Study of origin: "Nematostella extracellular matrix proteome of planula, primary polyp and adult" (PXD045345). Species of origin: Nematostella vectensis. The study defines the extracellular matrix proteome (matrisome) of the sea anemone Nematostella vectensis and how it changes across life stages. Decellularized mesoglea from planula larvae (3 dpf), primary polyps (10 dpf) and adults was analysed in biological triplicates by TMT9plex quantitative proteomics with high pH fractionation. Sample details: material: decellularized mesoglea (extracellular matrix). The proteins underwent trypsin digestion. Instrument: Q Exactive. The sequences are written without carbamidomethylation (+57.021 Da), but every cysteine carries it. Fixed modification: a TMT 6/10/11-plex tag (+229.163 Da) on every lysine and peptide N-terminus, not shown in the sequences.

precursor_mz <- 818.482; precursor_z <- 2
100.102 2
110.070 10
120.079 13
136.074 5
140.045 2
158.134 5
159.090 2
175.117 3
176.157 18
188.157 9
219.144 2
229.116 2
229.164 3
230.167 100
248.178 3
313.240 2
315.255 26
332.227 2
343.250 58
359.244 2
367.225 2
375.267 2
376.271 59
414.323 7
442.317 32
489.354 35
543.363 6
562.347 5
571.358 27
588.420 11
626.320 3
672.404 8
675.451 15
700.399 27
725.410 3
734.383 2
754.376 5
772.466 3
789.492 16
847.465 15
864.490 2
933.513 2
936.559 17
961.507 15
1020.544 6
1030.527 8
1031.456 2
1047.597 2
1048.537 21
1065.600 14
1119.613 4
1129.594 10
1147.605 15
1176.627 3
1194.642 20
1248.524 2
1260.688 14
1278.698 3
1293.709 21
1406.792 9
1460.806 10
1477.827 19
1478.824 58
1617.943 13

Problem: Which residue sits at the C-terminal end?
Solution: Lysine, K.

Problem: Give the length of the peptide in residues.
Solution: It has 10 residues.

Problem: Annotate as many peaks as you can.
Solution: 376.271 (y1) | 489.354 (y2) | 588.420 (y3) | 675.451 (y4) | 789.492 (y5) | 936.559 (y6) | 1065.600 (y7) | 1194.642 (y8) | 1293.709 (y9) | 343.250 (b1) | 442.317 (b2) | 571.358 (b3) | 700.399 (b4) | 847.465 (b5) | 961.507 (b6) | 1048.537 (b7) | 1147.605 (b8) | 1260.688 (b9) | 359.244 (y1-NH3) | 772.466 (y5-NH3) | 1047.597 (y7-H2O) | 1176.627 (y8-H2O) | 1030.527 (b7-H2O) | 1129.594 (b8-H2O) | 315.255 (a1) | 414.323 (a2) | 543.363 (a3) | 672.404 (a4) | 933.513 (a6) | 1020.544 (a7) | 1119.613 (a8) | 229.116 (internal VE) | 120.079 (imm(F)) | 230.167 (cleaved tag)

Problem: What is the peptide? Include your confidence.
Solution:
1) LVEEFNSVLK (prob. 99%)

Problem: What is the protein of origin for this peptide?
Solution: Cytochrome P450 (NEMVEDRAFT_v1g194035, A7SVN6), residues 313 to 322.

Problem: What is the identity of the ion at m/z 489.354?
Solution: The ion observed at m/z 489.354 is y2. It represents the last 2 residues (LK), charge 1+.